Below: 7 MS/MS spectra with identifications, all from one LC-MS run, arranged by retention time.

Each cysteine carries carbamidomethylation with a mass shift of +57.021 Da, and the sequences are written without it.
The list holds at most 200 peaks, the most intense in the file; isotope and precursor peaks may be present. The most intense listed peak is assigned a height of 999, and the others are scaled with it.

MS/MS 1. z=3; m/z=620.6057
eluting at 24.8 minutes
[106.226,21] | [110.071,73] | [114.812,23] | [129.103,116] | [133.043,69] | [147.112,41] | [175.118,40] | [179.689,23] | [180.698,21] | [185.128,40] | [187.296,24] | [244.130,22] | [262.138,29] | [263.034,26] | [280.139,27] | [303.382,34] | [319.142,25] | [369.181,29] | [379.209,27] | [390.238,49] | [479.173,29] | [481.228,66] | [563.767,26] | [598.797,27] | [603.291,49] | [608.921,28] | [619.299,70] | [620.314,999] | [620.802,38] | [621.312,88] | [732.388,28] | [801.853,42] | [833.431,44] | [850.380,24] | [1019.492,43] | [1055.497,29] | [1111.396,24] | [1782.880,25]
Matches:
1. CPTCHGQGETINDKDK - 99%
Modifications: only the fixed ones; Matched intensity: 25%; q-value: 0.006
Fragment annotation:
147.112: y1
262.138: y2
390.238: y3
732.388: y6
833.431: y7
1019.492: y9
801.853: y14 2+
850.380: y15 2+
129.103: y1-H2O
244.130: y2-H2O
1111.396: b10-NH3
133.043: a1
110.071: immonium H

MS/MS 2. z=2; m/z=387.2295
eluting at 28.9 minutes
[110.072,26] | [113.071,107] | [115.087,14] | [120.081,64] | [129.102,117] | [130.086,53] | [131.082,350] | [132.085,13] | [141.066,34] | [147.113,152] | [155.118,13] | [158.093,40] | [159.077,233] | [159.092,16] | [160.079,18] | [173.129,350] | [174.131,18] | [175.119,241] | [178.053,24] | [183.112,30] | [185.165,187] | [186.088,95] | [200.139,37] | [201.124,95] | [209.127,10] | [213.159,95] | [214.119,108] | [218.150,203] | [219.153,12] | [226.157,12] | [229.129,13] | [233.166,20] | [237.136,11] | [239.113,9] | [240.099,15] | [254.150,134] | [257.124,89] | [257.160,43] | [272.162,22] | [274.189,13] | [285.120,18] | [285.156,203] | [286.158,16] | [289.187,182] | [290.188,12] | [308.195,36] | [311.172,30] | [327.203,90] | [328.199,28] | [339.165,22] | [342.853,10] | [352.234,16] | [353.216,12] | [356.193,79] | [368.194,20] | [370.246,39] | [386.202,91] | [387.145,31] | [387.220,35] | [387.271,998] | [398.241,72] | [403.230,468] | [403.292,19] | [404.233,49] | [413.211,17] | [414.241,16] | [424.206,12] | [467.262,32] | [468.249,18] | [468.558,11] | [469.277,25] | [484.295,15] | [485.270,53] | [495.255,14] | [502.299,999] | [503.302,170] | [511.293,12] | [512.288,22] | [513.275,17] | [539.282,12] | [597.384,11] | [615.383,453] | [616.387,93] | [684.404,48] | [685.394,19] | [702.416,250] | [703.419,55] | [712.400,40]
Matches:
1. ASIVNAAK - 99%
Modifications: none; Matched intensity: 68%; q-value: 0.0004
Fragment annotation:
147.113: y1
218.150: y2
289.187: y3
403.230: y4
502.299: y5
615.383: y6
308.195: y6 2+
702.416: y7
159.077: b2
272.162: b3
485.270: b5
129.102: y1-H2O
130.086: y1-NH3
200.139: y2-H2O
201.124: y2-NH3
684.404: y7-H2O
685.394: y7-NH3
141.066: b2-H2O
254.150: b3-H2O
353.216: b4-H2O
467.262: b5-H2O
468.249: b5-NH3
539.282: b6-NH3
131.082: a2
158.093: NA-CO internal
185.165: IV-CO internal
186.088: NA internal
213.159: IV internal
214.119: VN internal
257.124: NAA internal
285.156: VNA internal
327.203: IVN internal
356.193: VNAA internal
398.241: IVNA internal
132.085: a2 M+1
160.079: b2 M+1
219.153: y2 M+1
286.158: VNA internal M+1
290.188: y3 M+1
404.233: y4 M+1
503.302: y5 M+1
616.387: y6 M+1
703.419: y7 M+1

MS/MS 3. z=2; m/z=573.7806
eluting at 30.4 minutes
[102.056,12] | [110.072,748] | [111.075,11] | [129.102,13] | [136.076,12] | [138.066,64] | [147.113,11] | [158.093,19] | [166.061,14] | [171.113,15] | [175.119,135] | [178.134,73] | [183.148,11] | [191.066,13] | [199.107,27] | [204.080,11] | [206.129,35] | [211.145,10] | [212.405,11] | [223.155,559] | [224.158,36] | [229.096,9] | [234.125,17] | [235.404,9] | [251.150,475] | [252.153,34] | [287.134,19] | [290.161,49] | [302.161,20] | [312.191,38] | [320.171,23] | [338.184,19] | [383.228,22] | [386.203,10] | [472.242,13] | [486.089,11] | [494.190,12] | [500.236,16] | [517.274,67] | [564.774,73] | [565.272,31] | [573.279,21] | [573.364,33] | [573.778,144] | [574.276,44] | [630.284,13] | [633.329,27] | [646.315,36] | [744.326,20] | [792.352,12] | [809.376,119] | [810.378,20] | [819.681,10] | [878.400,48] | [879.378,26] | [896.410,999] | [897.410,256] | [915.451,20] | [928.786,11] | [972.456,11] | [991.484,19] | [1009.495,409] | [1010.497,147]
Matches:
1. HLSYENVER - 99%
Modifications: none; Matched intensity: 88%; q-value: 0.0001
Fragment annotation:
175.119: y1
517.274: y4
646.315: y5
809.376: y6
896.410: y7
1009.495: y8
251.150: b2
338.184: b3
630.284: b5
744.326: b6
972.456: b8
158.093: y1-NH3
287.134: y2-NH3
386.203: y3-NH3
500.236: y4-NH3
792.352: y6-NH3
878.400: y7-H2O
879.378: y7-NH3
991.484: y8-H2O
320.171: b3-H2O
223.155: a2
564.774: precursor-H2O 2+
573.778: precursor 2+
494.190: SYEN internal
102.056: immonium E
110.072: immonium H
136.076: immonium Y
111.075: immonium H M+1
224.158: a2 M+1
252.153: b2 M+1
565.272: precursor-H2O 2+ M+1
574.276: precursor 2+ M+1
810.378: y6 M+1
897.410: y7 M+1
1010.497: y8 M+1

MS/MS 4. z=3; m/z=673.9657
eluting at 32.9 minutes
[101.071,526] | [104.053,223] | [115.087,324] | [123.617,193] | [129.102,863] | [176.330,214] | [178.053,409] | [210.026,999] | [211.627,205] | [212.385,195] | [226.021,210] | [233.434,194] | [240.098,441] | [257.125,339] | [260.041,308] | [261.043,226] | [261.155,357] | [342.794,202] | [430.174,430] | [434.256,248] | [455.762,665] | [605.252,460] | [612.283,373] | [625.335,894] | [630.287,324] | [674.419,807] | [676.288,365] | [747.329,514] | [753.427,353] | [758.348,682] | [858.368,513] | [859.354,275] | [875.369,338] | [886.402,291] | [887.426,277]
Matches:
1. YHESLQQQMQAANDDNK - 99%
Modifications: none; Matched intensity: 40%; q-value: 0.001
Fragment annotation:
261.155: y2
605.252: y5
676.288: y6
747.329: y7
430.174: b3
630.287: b5
758.348: b6
886.402: b7
129.102: y1-H2O
612.283: b5-H2O
257.125: AAN internal
101.071: immonium Q
104.053: immonium M

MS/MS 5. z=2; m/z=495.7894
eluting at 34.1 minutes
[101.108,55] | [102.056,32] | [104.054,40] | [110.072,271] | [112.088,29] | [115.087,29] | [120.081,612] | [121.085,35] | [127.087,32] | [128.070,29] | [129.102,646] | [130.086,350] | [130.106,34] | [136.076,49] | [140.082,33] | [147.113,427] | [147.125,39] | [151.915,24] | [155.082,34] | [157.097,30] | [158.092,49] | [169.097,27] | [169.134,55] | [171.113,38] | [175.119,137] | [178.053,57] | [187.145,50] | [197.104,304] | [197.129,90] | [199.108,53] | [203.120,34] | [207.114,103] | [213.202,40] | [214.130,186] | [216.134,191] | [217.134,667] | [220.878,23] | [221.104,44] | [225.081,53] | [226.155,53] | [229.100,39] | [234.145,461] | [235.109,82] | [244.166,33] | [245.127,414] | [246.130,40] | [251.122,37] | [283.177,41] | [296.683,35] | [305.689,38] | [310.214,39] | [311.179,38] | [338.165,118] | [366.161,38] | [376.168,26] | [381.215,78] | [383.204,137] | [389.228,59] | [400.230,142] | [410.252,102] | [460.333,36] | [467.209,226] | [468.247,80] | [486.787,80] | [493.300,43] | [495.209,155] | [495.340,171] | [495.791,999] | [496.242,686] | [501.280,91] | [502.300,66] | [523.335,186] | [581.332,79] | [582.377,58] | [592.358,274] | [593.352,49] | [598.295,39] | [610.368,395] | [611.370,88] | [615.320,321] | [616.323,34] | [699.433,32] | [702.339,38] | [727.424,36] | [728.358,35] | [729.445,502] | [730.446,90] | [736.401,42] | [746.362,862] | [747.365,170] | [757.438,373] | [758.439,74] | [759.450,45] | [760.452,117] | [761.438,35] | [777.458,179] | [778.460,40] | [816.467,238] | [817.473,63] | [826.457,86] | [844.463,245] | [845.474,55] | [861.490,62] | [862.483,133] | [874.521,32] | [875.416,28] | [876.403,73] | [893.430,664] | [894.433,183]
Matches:
1. GRPVISFSK - 99%
Modifications: none; Matched intensity: 49%; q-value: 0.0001
Fragment annotation:
147.113: y1
234.145: y2
381.215: y3
468.247: y4
581.332: y5
777.458: y7
389.228: y7 2+
214.130: b2
311.179: b3
410.252: b4
523.335: b5
610.368: b6
305.689: b6 2+
757.438: b7
844.463: b8
129.102: y1-H2O
130.086: y1-NH3
216.134: y2-H2O
197.104: b2-NH3
592.358: b6-H2O
296.683: b6-H2O 2+
826.457: b8-H2O
495.340: a5
582.377: a6
729.445: a7
486.787: precursor-H2O 2+
495.791: precursor 2+
310.214: PVI internal
101.108: immonium K
112.088: immonium R-NH3
120.081: immonium F
121.085: immonium F M+1
130.106: y1-H2O M+1
611.370: b6 M+1
730.446: a7 M+1
758.439: b7 M+1
778.460: y7 M+1
845.474: b8 M+1

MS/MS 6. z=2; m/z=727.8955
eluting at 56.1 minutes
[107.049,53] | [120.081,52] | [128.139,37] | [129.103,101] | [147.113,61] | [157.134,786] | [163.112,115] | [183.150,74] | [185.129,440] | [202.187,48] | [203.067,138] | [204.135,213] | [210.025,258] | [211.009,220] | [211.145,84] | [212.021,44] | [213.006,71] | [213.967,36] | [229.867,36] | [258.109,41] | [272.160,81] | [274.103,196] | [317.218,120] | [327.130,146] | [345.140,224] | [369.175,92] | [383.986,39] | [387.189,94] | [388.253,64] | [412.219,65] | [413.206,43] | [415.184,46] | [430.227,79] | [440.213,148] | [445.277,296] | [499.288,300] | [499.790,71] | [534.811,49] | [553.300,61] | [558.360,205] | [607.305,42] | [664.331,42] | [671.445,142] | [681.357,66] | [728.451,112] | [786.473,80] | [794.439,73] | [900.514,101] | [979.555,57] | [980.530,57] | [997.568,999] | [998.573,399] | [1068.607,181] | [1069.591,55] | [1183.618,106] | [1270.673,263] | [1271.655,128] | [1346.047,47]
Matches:
1. ALSDAPNDLLGALGK - 99%
Modifications: none; Matched intensity: 73%; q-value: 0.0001
Fragment annotation:
147.113: y1
204.135: y2
317.218: y3
388.253: y4
445.277: y5
558.360: y6
671.445: y7
786.473: y8
900.514: y9
997.568: y10
499.288: y10 2+
1068.607: y11
534.811: y11 2+
1183.618: y12
1270.673: y13
185.129: b2
272.160: b3
387.189: b4
129.103: y1-H2O
979.555: y10-H2O
980.530: y10-NH3
369.175: b4-H2O
440.213: b5-H2O
157.134: a2
203.067: SD internal
274.103: SDA internal
327.130: PND internal
553.300: PNDLL internal
499.790: y10 2+ M+1
998.573: y10 M+1

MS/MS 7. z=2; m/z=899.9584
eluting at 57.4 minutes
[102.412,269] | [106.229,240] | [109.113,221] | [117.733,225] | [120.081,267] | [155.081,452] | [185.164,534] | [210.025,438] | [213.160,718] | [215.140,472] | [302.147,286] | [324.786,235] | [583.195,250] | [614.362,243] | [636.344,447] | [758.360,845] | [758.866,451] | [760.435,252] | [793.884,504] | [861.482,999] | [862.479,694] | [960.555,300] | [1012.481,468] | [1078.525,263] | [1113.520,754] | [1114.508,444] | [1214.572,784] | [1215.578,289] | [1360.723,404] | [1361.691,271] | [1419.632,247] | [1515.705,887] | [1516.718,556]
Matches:
1. VIAPGFTTNFDQFVSR - 90%
Modifications: none; Matched intensity: 56%; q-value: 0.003
Fragment annotation:
636.344: y5
1012.481: y8
1113.520: y9
1214.572: y10
1515.705: y13
758.360: y13 2+
793.884: y14 2+
213.160: b2
185.164: a2
155.081: PG internal
302.147: PGF internal
120.081: immonium F
758.866: y13 2+ M+1
1215.578: y10 M+1
1516.718: y13 M+1

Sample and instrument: Digestion of the proteins employed trypsin. Instrument: Q Exactive; fragmentation: HCD.